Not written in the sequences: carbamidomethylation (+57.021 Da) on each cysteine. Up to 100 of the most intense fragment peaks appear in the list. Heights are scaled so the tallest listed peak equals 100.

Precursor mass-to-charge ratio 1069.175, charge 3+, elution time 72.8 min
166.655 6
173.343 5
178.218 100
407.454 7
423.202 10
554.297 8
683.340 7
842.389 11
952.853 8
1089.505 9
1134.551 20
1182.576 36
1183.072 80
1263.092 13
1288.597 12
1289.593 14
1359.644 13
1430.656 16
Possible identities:
- AGGGPTLQCPPPSSPEK(gg)AASLEYDYETIR (about even, 60%)
Measured neutral mass: 3204.503 Da
Interpreted peaks: 423.202 is b6-H2O+ | 554.297 is b7+ | 842.389 is b9+ | 1182.576 is y20++ | 1183.072 is y20++ isotope | 1263.092 is b24++ | 1288.597 is y10+ | 1289.593 is b14-H2O+ | 1359.644 is y11+ | 1430.656 is y12+

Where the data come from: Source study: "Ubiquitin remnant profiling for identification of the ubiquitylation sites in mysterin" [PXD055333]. Sample origin: Homo sapiens. The protein sample was treated with trypsin for digestion. Instrument: Orbitrap Fusion Lumos, HCD.